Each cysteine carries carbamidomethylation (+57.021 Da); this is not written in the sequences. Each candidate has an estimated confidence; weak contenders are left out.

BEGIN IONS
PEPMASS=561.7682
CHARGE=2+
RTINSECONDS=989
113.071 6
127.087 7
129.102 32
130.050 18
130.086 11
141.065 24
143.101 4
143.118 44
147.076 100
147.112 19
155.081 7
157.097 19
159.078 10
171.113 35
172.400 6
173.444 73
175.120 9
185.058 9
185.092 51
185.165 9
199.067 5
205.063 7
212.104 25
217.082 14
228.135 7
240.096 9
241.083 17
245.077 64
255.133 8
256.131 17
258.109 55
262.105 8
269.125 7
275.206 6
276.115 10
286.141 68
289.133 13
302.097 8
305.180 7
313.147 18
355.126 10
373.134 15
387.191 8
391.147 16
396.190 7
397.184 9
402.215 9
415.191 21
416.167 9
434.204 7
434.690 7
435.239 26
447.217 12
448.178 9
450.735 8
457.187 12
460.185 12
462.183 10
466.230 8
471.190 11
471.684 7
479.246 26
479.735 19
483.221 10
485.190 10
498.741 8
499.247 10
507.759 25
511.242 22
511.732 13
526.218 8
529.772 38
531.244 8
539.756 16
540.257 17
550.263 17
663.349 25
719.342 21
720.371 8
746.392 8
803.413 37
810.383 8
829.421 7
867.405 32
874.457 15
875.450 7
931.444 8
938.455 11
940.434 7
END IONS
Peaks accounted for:
y1	147.11
y2	275.21
y3	435.24
y4	550.26
y5	663.35
y6	810.38
y7	867.41
y7++	434.20
y8	938.46
b2	185.09
b3	256.13
b4	313.15
b5	460.19
y1-H2O	129.10
y1-NH3	130.09
y6-NH3++	397.18
b5-CH4SO	396.19
a2	157.10
a3	228.14
parent-CH4SO++	529.77
What it could be:
#1 [Delta:H(2)C(2)]-TGAGM[Oxidation]LDCKK | 0.60
Precursor neutral mass: 1121.522 Da

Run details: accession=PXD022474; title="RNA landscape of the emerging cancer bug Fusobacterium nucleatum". Biological source: Fusobacterium nucleatum subsp. nucleatum ATCC 23726. The sample: strain: ATCC 23726. The proteins had been digested by trypsin. Spectra were acquired by HCD fragmentation; the instrument was Orbitrap Fusion.